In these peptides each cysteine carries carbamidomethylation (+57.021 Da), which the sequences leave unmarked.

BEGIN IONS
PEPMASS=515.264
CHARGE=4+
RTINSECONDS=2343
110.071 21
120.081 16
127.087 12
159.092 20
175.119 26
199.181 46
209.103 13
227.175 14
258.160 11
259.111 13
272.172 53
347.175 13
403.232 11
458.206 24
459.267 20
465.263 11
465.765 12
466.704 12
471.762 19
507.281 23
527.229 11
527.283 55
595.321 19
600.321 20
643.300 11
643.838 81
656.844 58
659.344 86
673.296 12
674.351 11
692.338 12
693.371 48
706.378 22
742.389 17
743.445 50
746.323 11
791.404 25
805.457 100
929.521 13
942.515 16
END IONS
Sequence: [+26.0157]-MTAQSQVSWAHPEYIKR [moderate]
Precursor neutral mass: 2057.027 Da
Annotated peaks:
y6: 805.457
y10++: 643.838
y11++: 693.371
y1: 175.119
b4: 458.206
y8++: 507.281
H immonium: 110.071
y9++: 600.321
W immonium: 159.092
y7++: 471.762
y7: 942.515
internal-AH: 209.103
b2: 259.111
b6: 673.296
y6++: 403.232
b5-H2O: 527.229

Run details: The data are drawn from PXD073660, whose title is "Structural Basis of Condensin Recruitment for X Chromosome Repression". The biological material was derived from Caenorhabditis elegans. Conditions of this sample: treatment: BS3 cross-linking; dose: 0.5 mM BS3; extract: in-gel trypsin digest of cross-linked bands. Protein cleavage by trypsin. What were the spectra measured on? Orbitrap Ascend.